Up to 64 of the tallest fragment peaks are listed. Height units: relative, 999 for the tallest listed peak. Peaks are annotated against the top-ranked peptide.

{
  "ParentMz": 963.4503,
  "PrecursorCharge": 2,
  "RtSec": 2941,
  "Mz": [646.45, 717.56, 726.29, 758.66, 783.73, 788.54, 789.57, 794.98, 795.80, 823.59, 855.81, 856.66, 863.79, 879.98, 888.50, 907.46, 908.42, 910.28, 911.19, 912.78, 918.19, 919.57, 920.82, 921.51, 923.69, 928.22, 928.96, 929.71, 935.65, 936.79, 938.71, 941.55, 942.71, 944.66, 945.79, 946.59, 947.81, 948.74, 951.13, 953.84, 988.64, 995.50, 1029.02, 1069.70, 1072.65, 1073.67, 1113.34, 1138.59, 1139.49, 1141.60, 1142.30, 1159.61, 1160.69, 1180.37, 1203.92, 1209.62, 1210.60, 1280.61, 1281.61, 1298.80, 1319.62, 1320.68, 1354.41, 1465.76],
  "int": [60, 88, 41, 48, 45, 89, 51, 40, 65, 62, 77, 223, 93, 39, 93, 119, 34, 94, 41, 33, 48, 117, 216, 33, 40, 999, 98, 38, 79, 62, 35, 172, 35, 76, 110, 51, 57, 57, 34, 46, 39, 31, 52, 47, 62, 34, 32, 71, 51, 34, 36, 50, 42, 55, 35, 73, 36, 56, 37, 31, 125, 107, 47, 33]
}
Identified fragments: y6 646.45, y7 717.56, y8 788.54, y8 iso1 789.57, y15^2 863.79, y9 935.65, y10 1072.65, y10 iso1 1073.67, b9 1138.59, b9 iso1 1139.49, y11-18 1141.60, y11 1159.61, y11 iso1 1160.69, b10 1209.62, b10 iso1 1210.60, b11 1280.61, b11 iso1 1281.61, y12 or b12-18 1319.62, b13 1465.76
Peptide: SLC[+57.0215]FVC[+57.0215]SHFAAGQSQVK - confident, 99%
Modifications: carbamidomethylation on C3 and carbamidomethylation on C6
Calculated monoisotopic mass: 1924.8924 Da
Precursor error: -3.3 ppm
Share of listed intensity explained: 23%
Bond coverage: 8 of 16
From protein: Synaptojanin-1 (Synj1, Q8CHC4)
Neutral mass: 1924.886 Da

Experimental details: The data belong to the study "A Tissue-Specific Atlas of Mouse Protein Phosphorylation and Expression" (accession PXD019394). The sample was prepared from Mus musculus. Sample conditions: run type: fraction series; material: brain; extract: whole proteome, in-gel tryptic digest; fraction: 4. Cleaved with trypsin. Acquired on LTQ Orbitrap with CID. Fragment tolerance: 0.5 m/z.